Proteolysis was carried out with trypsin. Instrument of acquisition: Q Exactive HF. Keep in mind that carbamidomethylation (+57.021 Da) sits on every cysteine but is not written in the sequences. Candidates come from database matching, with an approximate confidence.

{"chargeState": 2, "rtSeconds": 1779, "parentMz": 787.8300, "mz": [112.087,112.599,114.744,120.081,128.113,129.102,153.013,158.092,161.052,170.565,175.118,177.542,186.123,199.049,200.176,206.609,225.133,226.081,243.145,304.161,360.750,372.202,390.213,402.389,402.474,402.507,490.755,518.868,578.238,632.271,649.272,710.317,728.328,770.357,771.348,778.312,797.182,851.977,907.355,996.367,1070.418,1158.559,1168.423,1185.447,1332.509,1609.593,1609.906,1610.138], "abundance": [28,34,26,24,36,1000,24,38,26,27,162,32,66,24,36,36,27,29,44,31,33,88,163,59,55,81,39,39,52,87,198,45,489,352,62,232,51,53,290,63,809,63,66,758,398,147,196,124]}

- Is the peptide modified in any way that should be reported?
  Modifications to report: none.

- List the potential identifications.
  GGKFDYEEACNER, probability 99%

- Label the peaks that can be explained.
  175.12 y1
304.16 y2
578.24 y4
649.27 y5
778.31 y6
907.36 y7
1070.42 y8
1185.45 y9
1332.51 y10
243.15 b3
390.21 b4
158.09 y1-NH3
1168.42 y9-NH3
225.13 b3-H2O
372.20 b4-H2O
186.12 GK internal
112.09 immonium R-NH3
120.08 immonium F